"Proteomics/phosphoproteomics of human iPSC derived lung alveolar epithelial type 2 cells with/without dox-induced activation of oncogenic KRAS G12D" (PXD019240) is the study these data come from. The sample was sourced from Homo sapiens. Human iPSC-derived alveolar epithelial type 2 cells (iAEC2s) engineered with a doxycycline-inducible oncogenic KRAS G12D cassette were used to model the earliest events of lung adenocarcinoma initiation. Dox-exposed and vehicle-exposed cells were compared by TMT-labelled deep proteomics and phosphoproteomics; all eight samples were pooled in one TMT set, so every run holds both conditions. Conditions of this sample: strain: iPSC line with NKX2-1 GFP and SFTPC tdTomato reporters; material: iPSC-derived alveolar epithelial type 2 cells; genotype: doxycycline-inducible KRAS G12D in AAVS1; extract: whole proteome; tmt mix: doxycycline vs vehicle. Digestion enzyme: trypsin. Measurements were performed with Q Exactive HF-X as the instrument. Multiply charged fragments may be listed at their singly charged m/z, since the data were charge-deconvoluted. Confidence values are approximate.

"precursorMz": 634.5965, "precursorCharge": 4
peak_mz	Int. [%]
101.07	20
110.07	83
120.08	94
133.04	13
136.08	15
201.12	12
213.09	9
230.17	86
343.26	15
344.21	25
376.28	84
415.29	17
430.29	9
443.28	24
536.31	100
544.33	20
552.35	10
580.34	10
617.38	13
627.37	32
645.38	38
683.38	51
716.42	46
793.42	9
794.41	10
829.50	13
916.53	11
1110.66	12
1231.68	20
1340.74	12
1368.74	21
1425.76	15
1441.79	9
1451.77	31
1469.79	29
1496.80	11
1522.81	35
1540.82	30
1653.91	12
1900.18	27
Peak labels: 101.07: immonium Q, 110.07: immonium H, 120.08: immonium F, 133.04: immonium C(cam), 201.12: int(IS), 230.17: cleaved tag, 343.26: b1, 376.28: y1, 430.29: b2, 536.31: y2, 544.33: b3, 617.38: a4, 627.37: b4-H2O, 645.38: b4, 683.38: y3, 716.42: b5, 793.42: y4-H2O, 794.41: y4-NH3, 829.50: b6, 916.53: b7, 1231.68: b10, 1340.74: a11, 1368.74: b11, 1441.79: a12, 1451.77: b12-H2O, 1469.79: b12, 1522.81: b13-H2O, 1540.82: b13, 1653.91: b14
Match: (+229.16)-ISNTAISISDHTALAQFC(+57.02)K(+229.16) - 0.99
Chemical formula: C105[13C]8H185N27[15N]2O34S
Calculated mass: 2534.3569 Da
Error: +0.0 ppm
Share of listed intensity explained: 85%
Taxon: Homo sapiens
Measured neutral mass: 2534.357 Da